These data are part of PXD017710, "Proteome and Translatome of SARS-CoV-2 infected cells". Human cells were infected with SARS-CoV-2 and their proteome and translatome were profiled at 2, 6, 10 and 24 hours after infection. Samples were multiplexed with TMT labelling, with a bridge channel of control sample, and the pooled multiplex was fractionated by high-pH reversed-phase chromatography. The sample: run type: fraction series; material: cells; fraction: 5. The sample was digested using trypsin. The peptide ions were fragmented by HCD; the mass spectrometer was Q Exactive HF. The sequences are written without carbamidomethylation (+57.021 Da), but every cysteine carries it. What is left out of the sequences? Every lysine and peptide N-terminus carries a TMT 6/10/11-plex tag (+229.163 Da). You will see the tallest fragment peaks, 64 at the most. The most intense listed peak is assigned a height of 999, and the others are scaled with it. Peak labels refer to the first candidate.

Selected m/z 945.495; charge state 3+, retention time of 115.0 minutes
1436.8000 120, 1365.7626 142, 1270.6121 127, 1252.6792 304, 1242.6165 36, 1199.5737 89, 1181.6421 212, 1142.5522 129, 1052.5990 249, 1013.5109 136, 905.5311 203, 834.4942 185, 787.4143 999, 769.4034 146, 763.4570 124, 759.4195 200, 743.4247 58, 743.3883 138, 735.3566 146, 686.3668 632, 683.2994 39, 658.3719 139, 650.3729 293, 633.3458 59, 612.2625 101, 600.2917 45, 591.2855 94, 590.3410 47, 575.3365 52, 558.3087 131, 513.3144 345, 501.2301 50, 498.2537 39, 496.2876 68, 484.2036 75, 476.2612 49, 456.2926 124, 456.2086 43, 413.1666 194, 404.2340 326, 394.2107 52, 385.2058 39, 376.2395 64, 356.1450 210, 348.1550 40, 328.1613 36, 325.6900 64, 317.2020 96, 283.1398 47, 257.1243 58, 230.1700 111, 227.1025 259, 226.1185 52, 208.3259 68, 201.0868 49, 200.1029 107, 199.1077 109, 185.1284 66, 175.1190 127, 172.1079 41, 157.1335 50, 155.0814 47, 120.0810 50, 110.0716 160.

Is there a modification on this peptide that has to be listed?
No, none to report.

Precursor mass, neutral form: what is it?
2833.463 Da. Working: subtract the proton mass 1.00728 from the m/z, then multiply by 3.

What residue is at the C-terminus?
Arginine, written R.

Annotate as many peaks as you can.
175.1190 is y1 +R | 456.2926 is y4 +PAL | 513.3144 is y5 +G | 650.3729 is y6 +H | 325.6900 is y6++ | 763.4570 is y7 +L | 834.4942 is y8 +A | 905.5311 is y9 +A | 1052.5990 is y10 +F | 1181.6421 is y11 +E | 1252.6792 is y12 +A | 1365.7626 is y13 +L | 1436.8000 is y14 +A | 317.2020 is b1 +S | 404.2340 is b2 +S | 558.3087 is b4 +PG | 686.3668 is b5 +Q | 787.4143 is b6 +T | 1013.5109 is b8 +PE | 1142.5522 is b9 +E | 1199.5737 is b10 +G | 1270.6121 is b11 +A | 496.2876 is y5-NH3 | 633.3458 is y6-NH3 | 769.4034 is b6-H2O | 376.2395 is a2 | 658.3719 is a5 | 759.4195 is a6 | 1242.6165 is a11 | 155.0814 is int(PG) | 157.1335 is int(AL-CO) | 172.1079 is int(AQ-CO) | 185.1284 is int(AL) | 199.1077 is int(TP) | 200.1029 is int(AQ) | 201.0868 is int(AE) | 226.1185 is int(GPA) | 227.1025 is int(PE) | 257.1243 is int(GAQ) | 283.1398 is int(PGQ) | 328.1613 is int(GAQA) | 348.1550 is int(AEF) | 356.1450 is int(PEE) | 385.2058 is int(ALAE) | 413.1666 is int(PEEG) | 456.2086 is int(QTPE) | 484.2036 is int(PEEGA) | 612.2625 is int(PEEGAQ) | 110.0716 is immonium H | 120.0810 is immonium F | 230.1700 is whole tag

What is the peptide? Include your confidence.
SSPGQTPEEGAQALAEFAALHGPALR - 0.99

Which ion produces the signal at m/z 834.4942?
The m/z 834.4942 peak is y8, meaning the last 8 residues (ALHGPALR), charge 1+.

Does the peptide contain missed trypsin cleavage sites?
There are none.

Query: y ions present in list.
y1, y4, y5, y6, y7, y8, y9, y10, y11, y12, y13 and y14.

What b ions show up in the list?
b1, b2, b4, b5, b6, b8, b9, b10 and b11.